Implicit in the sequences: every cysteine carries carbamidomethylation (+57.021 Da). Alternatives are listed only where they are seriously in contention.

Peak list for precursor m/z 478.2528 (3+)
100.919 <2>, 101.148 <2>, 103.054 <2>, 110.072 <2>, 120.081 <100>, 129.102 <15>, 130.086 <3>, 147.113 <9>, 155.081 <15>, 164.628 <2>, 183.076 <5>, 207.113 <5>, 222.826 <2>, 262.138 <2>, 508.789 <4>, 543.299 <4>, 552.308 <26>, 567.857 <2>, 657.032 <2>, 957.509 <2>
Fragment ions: 120.081 (immonium F), 129.102 (y1-H2O), 130.086 (y1-NH3), 147.113 (y1), 155.081 (a2), 183.076 (b2), 262.138 (y2), 508.789 (y8^2), 543.299 (y9-H2O^2), 552.308 (y9^2)
Peptide: (-17.03)-QAFSELDRLKDK
Estimated confidence: 90%
Modified residues: cyclisation to pyroglutamate on the N-terminus; Theoretical neutral mass: 1431.7358 Da; Error: +0.5 ppm; Matched intensity: 89%; Order not shown by the fragments: Q1-A2, E5-K10

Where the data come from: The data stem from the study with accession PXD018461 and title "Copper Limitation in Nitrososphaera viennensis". This sample is of Nitrososphaera viennensis EN76 origin. Recorded for this sample: strain: EN76; material: cells; treatment: copper limitation (TETA chelator); time: 13 days; extract: TRIzol protein extract. The protein sample was treated with trypsin for digestion. Source instrument: Q Exactive Plus. Where isotope peaks gave a fragment's charge, it was converted to its singly charged m/z.